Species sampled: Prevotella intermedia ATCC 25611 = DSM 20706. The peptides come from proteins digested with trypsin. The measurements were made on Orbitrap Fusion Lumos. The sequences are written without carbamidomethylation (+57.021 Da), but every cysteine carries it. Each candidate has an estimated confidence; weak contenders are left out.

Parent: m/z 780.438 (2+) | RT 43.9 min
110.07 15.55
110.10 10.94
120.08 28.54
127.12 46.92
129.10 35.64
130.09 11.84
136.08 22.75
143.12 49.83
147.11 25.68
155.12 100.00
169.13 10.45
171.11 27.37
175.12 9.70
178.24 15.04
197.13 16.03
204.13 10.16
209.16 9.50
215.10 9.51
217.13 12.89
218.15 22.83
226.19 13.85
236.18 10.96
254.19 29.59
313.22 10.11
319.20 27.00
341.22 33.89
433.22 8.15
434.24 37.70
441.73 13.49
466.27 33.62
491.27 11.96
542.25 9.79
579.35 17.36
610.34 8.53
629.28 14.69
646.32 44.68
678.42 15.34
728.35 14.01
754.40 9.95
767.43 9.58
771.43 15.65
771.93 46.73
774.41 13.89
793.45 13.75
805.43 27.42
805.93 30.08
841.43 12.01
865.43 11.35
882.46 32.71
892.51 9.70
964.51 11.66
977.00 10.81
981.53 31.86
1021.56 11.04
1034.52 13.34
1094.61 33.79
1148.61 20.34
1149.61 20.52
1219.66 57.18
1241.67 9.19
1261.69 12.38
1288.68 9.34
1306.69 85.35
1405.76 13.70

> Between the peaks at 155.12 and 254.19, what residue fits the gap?
The distance between the peaks is 99.07, which fits the residue mass of valine (V), 99.07.

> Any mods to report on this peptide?
Yes (an acetaldehyde adduct on the N-terminus).

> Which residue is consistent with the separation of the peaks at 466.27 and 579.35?
The match is leucine or isoleucine (L/I): gap 113.08, residue mass 113.08.

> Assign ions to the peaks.
147.11 y(1) +K; 218.15 y(2) +A; 319.20 y(3) +T; 466.27 y(4) +F; 579.35 y(5) +I; 678.42 y(6) +V; 793.45 y(7) +D; 892.51 y(8) +V; 1021.56 y(9) +E; 1219.66 y(11) +PT; 610.34 y(11)(2+); 1306.69 y(12) +S; 1405.76 y(13) +V; 155.12 b(1) +[Delta:H(2)C(2)]-K; 254.19 b(2) +V; 341.22 b(3) +S; 767.43 b(7); 882.46 b(8) +D; 441.73 b(8)(2+); 981.53 b(9) +V; 491.27 b(9)(2+); 1094.61 b(10) +I; 1241.67 b(11) +F; 129.10 y(1)-H2O; 130.09 y(1)-NH3; 1288.68 y(12)-H2O; 236.18 b(2)-H2O; 865.43 b(8)-NH3; 433.22 b(8)-NH3(2+); 964.51 b(9)-NH3; 127.12 a(1); 226.19 a(2); 313.22 a(3); 771.43 prec-H2O(2+); 771.93 prec-NH3(2+); 215.10 VD internal; 542.25 PTEVD internal; 120.08 imm. F

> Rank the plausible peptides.
[Delta:H(2)C(2)]-KVSPTEVDVIFTAK
Chance of being right: 0.90

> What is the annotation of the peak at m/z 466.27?
The identity of the m/z 466.27 peak is y(4): the last 4 residues (FTAK), charge 1+.

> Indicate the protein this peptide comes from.
Thiol:disulfide interchange protein DsbD (PIOMA14_I_1931, A0A0T7AN77), residues 48 to 61; number of other genes with the same peptide: 12.

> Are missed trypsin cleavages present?
Yes: after K1 (1 in all).

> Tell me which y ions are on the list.
y1, y2, y3, y4, y5, y6, y7, y8, y9, y11, y12 and y13.